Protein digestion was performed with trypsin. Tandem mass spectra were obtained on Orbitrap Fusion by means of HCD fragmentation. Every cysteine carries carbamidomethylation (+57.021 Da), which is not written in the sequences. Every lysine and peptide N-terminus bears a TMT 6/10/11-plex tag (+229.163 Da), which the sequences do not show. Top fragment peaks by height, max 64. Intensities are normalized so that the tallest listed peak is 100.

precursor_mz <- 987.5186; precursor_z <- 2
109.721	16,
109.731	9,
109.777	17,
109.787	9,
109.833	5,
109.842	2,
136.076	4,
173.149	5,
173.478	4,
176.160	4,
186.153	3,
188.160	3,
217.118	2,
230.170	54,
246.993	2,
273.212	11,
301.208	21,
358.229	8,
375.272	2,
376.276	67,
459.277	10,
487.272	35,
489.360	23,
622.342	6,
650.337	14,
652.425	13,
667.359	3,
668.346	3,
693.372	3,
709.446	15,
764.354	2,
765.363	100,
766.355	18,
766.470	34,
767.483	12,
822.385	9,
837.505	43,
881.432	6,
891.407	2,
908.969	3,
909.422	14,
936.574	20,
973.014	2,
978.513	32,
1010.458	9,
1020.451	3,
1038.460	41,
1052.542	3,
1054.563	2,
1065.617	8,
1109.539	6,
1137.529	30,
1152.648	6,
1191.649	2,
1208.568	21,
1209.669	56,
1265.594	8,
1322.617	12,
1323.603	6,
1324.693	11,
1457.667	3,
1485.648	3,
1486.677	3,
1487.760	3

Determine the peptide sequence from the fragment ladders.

Precursor m/z = 987.5186, charge = 2+, neutral mass = 1973.023 Da.

y series, reading in from the C-terminus, initial value water plus a proton (19.018):
y1 376.276: +357.258 = K(+229.16)
y2 489.360: +113.084 = L/I
y3 652.425: +163.065 = Y
y4 709.446: +57.021 = G
y5 766.470: +57.024 = G
y6 837.505: +71.035 = A
y7 936.574: +99.069 = V
y8 1065.617: +129.043 = E
y9 1152.648: +87.031 = S
y10 1209.669: +57.021 = G
y11 1324.693: +115.024 = D
y12 1487.760: +163.067 = Y
From the final y ion to the whole peptide (MH+): 486.27 = a gap, perhaps A + W, or E + Q, after taking off the terminal +229.16

b series, N-terminal end first, starting from the mass of a proton (1.007):
b1 301.208: +300.201 = A with the terminal +229.16
b2 358.229: +57.021 = G
b3 487.272: +129.043 = E
b4 650.337: +163.065 = Y
b5 765.363: +115.026 = D
b6 822.385: +57.022 = G
b7 909.422: +87.037 = S
b8 1038.460: +129.038 = E
b9 1137.529: +99.069 = V
b10 1208.568: +71.039 = A
b11 1265.594: +57.026 = G
b12 1322.617: +57.023 = G
Gap between the last b ion and the whole peptide (MH+, less water): 633.40 = an unassigned stretch

Peptide: AGEYDGSEVAGGYIK | calculated mass: 1973.015 Da. Telling L from I takes more than these masses.

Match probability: 99%
Fragment matches: b5 at 765.363, y1 at 376.276, y10 at 1209.669, whole tag at 230.170, y6 at 837.505, b8 at 1038.460, b3 at 487.272, y5 at 766.470, precursor-H2O++ at 978.513, b9 at 1137.529, y2 at 489.360, b1 at 301.208, b10 at 1208.568, y7 at 936.574, y4 at 709.446, b4 at 650.337, b7 at 909.422, y3 at 652.425, b12 at 1322.617, y11 at 1324.693, a1 at 273.212, a3 at 459.277, b6 at 822.385, a8 at 1010.458, y8 at 1065.617, b2 at 358.229, b11 at 1265.594, a4 at 622.342, y9 at 1152.648, a9 at 1109.539, immonium Y at 136.076, b8-H2O at 1020.451, y12 at 1487.760, b7-H2O at 891.407, y10-H2O at 1191.649